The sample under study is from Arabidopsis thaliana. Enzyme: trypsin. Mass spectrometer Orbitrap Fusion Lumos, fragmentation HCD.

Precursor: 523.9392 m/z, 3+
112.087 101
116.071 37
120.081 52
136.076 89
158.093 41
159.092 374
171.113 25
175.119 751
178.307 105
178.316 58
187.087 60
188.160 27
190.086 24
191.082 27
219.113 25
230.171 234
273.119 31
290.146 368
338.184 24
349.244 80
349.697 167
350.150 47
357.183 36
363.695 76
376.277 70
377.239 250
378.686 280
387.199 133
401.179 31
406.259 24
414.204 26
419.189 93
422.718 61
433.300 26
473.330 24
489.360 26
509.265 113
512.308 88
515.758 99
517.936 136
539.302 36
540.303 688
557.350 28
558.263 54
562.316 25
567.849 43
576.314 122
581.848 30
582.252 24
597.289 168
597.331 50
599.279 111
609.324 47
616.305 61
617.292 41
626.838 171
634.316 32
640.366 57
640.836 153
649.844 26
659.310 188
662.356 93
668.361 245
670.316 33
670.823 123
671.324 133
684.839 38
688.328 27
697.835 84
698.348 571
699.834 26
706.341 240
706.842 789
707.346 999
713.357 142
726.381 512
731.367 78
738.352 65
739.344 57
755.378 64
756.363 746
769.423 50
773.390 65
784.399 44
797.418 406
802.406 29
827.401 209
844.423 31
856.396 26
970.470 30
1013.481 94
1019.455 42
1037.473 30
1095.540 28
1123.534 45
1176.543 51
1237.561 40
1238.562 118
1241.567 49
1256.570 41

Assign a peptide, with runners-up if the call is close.
[+229.1629]-FYWAPTREDR (0.99)

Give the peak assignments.
175.119: y(1), 756.363: y(6)-NH3, 540.303: b(2), 698.348: b(9)++, 726.381: b(3), 797.418: b(4), 159.092: Imm-W, 290.146: y(2), 378.686: y(6)-NH3++, 377.239: b(1), 230.171: tag ion, 827.401: y(7)-NH3, 659.310: y(5)-NH3, 597.289: y(9)++, 640.836: b(8)++, 517.936: precursor-H2O+++, 387.199: y(6)++, 576.314: b(7)++, 599.279: int. PTRED, 112.087: Imm-R-NH3, 515.758: y(8)++, 1013.481: y(8)-NH3, 419.189: y(3), 136.076: Imm-Y, 512.308: a(2), 349.244: a(1), 773.390: y(6), 755.378: y(6)-H2O, 422.718: y(7)++, 558.263: y(4)-NH3, 120.081: Imm-F, 1176.543: y(9)-NH3, 769.423: a(4), 350.150: int. YW, 158.093: y(1)-NH3, 844.423: y(7), 401.179: y(3)-H2O, 273.119: y(2)-NH3, 414.204: y(7)-NH3++

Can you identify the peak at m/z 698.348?
What appears at m/z 698.348 is b(9)++, namely the first 9 residues (FYWAPTRED), charge 2+.

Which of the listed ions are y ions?
y1, y2, y3, y6, y7, y8 and y9.

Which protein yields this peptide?
Ribulose bisphosphate carboxylase/oxygenase activase, chloroplastic (RCA, P10896), residues 303 to 312 (not unique: other genes encoding it, 1).